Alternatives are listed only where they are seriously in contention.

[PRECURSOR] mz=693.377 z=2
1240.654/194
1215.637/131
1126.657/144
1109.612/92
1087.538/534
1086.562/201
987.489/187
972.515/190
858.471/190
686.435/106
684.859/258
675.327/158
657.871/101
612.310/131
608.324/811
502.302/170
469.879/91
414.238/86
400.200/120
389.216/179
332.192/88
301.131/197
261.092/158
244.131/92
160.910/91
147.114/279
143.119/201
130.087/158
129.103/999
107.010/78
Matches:
  AVKDNGDAILGNAK (prob. 0.99)
Elemental formula: C58H100N18O21
Theoretical neutral mass: 1384.7310 Da
Matched intensity: 68%
Bond coverage: 8 of 13
From protein: Acid phosphatase (C3Y92_07645, A0A4P6HPL4)
Measured neutral mass: 1384.739 Da
Residues the ladder does not order: A1-V2, G6-I9, N12-A13
Peak identities: y1-H2O+ (129.103), y1-NH3+ (130.087), a2+ (143.119), y1+ (147.114), internal-KD (244.131), y3+ (332.192), y4+ (389.216), b4+ (414.238), y5+ (502.302), y12++ (608.324), parent-NH3++ (684.859), y9+ (858.471), y10+ (972.515), y11+ (1087.538), y12+ (1215.637)

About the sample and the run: Sample conditions: material: cells; genotype: wild type; treatment: electron donor: methanol; dose: 20 mM; medium: sulfate basal medium with cobalt and vitamin B12; time: mid-exponential phase. Proteins were proteolysed with trypsin. Instrument: Orbitrap Exploris 480; fragmentation: HCD.